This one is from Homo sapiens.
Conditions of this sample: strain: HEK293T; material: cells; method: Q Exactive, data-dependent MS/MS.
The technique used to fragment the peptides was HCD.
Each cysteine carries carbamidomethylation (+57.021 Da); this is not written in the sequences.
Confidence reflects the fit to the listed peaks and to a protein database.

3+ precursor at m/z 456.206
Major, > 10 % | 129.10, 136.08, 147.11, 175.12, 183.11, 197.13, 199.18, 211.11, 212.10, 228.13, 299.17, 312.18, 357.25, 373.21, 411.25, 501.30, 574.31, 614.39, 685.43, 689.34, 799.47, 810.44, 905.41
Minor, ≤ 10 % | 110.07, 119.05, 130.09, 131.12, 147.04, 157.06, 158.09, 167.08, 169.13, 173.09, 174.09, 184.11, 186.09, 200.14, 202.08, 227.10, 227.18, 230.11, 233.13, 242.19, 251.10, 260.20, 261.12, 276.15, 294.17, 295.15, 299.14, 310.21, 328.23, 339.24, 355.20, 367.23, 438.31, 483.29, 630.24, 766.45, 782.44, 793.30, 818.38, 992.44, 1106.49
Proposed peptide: YPNSSEDYVHR
Chance of being right: 99%
Alternatives: n/a
Modified residues: none
Calculated mass: 1365.5949 Da
Matched intensity: 38%
Bonds covered: 9 of 10
Protein match: Probable ATP-dependent RNA helicase DDX17 (DDX17, Q92841)
Position in protein: 495-505
Taxon: Homo sapiens
Order not shown by the fragments: Y1-P2
Matched peaks: 175.12 y(1) | 312.18 y(2) | 411.25 y(3) | 574.31 y(4) | 689.34 y(5) | 818.38 y(6) | 905.41 y(7) | 992.44 y(8) | 1106.49 y(9) | 261.12 b(2) | 793.30 b(7) | 158.09 y(1)-NH3 | 294.17 y(2)-H2O | 295.15 y(2)-NH3 | 233.13 a(2) | 299.14 internal PNS | 630.24 internal PNSSED | 110.07 immonium H | 136.08 immonium Y